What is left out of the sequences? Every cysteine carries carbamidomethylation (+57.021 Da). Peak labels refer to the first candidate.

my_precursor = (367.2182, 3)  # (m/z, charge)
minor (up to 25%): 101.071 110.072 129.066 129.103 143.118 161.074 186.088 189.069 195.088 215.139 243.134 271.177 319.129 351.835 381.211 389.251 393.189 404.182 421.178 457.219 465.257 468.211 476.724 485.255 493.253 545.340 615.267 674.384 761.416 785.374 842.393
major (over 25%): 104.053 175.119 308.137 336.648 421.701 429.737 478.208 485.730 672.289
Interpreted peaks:
101.071  immonium Q
110.072  immonium H
175.119  y(1)
271.177  y(2)-NH3
389.251  y(3)
429.737  y(7)^2
Interpretation: LKHGQFTLR
Confidence: 90%
Other candidates: none
Calculated monoisotopic mass: 1098.6298 Da
Mass error: +2.7 ppm
Matched intensity: 16%
Bonds covered: 3 of 8
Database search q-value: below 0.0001
Source protein: Signal recognition particle subunit SRP54 (Srp54, P14576)
Position in protein: 322-330
Observed mass: 1098.633 Da
Residues the ladder does not order: L1-K2, H3-F6, T7-L8
Probable second peptide in the scan: MGAGLGHGMDR (3+), giving b(2) 189.069, y(4) 478.208, y(5) 615.267, y(6) 672.289, y(7) 785.374, y(8) 842.393

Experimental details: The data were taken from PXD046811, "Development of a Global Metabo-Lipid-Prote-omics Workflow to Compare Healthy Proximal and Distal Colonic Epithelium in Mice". The specimen is from Mus musculus. Recorded for this sample: genotype: wild type; health: healthy. The enzyme used for digestion was trypsin. Instrument: Q Exactive HF-X (fragmentation by HCD).